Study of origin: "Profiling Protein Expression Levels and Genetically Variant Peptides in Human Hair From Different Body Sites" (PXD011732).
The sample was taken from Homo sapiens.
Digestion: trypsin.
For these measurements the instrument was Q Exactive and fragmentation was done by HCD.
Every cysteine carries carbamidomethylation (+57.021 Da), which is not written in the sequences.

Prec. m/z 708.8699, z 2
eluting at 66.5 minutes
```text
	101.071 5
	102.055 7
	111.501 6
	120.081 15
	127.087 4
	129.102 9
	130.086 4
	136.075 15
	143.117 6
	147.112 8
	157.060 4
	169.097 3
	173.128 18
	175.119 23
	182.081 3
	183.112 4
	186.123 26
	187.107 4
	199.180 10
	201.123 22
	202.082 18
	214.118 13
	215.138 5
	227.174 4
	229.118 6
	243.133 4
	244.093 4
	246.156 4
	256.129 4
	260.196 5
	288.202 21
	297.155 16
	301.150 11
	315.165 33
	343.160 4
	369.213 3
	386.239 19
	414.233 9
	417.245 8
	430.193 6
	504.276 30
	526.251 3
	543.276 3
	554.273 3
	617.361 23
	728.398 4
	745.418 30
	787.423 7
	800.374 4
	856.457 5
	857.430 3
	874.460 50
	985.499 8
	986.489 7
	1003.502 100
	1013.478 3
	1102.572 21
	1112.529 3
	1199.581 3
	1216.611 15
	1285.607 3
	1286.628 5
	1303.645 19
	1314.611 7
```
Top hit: ISNVEEQLSEIR
Confidence in the match: 99%
Close rivals: nothing close
PTMs: none
Formula: C59H101N17O23
Precursor mass error: -0.3 ppm
Explained intensity: 80%
Bonds covered: 11 of 11
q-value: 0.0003
Source protein: Keratin, type I cuticular Ha8 (KRT38, O76015)
Residues: 366-377
Taxon: Homo sapiens
Termini: one end was not made by the enzyme
Stretches of unproven order: none
Fragment assignments: 101.071 (immonium Q), 102.055 (immonium E), 173.128 (a2), 175.119 (y1), 183.112 (b2-18), 186.123 (internal NV-28), 201.123 (b2), 202.082 (internal SN), 214.118 (internal NV), 215.138 (internal EI-28), 229.118 (internal VE), 243.133 (internal EI), 288.202 (y2), 297.155 (b3-18), 301.150 (internal SNV), 315.165 (b3), 343.160 (internal NVE), 386.239 (a4), 414.233 (b4), 417.245 (y3), 430.193 (internal SNVE), 504.276 (y4), 526.251 (b5-17), 543.276 (b5), 617.361 (y5), 728.398 (y6-17), 745.418 (y6), 800.374 (b7), 856.457 (y7-18), 857.430 (y7-17), 874.460 (y7), 985.499 (y8-18), 1003.502 (y8), 1102.572 (y9), 1199.581 (y10-17), 1216.611 (y10), 1286.628 (y11-17), 1303.645 (y11)